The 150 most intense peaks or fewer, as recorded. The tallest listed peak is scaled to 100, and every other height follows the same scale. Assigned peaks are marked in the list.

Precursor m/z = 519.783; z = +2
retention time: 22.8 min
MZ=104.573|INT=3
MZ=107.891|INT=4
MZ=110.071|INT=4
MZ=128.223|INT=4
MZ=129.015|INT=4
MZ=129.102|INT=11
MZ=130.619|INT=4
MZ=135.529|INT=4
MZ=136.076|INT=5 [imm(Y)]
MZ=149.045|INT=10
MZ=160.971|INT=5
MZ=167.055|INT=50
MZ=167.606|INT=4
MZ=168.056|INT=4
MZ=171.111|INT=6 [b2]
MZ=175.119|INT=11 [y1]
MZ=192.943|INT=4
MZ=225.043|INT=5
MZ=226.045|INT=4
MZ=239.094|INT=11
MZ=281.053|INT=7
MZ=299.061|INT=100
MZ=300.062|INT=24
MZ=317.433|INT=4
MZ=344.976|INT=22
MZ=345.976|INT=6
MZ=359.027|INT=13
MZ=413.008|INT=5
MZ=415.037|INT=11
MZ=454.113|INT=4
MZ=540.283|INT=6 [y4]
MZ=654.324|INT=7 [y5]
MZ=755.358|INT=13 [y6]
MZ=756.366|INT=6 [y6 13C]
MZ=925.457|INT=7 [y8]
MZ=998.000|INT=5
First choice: LGLTNTYTR - 0.99
Molecular formula: C45H75N13O15; Share of listed intensity explained: 15%; Measured neutral mass: 1037.551 Da; Order not fixed by the main ion series: T6-T8

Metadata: Flag-tagged p27 was expressed in HEK293T cells and immunoprecipitated with anti-Flag antibody to identify p27 post-translational modification sites by mass spectrometry. An IgG immunoprecipitation serves as control. Flag-p27 transfected HEK293T cells; anti-Flag immunoprecipitation versus IgG control; immunoprecipitates analysed on Q Exactive HF; Proteome Discoverer results. Proteins were cut into peptides with trypsin. Recorded with HCD fragmentation (instrument: Q Exactive HF).